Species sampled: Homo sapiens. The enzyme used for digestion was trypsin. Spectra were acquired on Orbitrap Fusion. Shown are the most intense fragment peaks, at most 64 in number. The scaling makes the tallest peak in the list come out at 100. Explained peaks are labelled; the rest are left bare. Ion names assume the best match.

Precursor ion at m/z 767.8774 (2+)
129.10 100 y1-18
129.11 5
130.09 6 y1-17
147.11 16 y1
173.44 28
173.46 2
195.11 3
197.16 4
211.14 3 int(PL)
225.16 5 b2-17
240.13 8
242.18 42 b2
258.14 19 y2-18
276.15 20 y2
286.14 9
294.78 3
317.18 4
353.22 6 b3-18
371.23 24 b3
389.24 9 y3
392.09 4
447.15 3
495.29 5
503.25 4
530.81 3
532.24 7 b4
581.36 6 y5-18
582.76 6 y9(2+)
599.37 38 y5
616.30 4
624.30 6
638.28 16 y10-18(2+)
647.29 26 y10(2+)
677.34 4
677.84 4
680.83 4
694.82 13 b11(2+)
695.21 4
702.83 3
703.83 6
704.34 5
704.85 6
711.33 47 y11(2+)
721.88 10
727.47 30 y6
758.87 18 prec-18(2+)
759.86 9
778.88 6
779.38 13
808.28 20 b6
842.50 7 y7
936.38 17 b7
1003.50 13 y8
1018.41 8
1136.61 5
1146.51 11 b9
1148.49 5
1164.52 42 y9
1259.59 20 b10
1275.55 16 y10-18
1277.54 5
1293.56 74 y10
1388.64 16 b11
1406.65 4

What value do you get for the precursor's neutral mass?
Subtract 1.00728 from the m/z and multiply the result by 2: 1533.740 Da.

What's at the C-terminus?
Lysine, written K.

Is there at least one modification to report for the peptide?
Yes, it is modified: carboxymethylation on C4 and carboxymethylation on C5.

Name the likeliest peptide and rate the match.
- LKEC[+58.0055]C[+58.0055]DKPLLEK (prob. 0.99)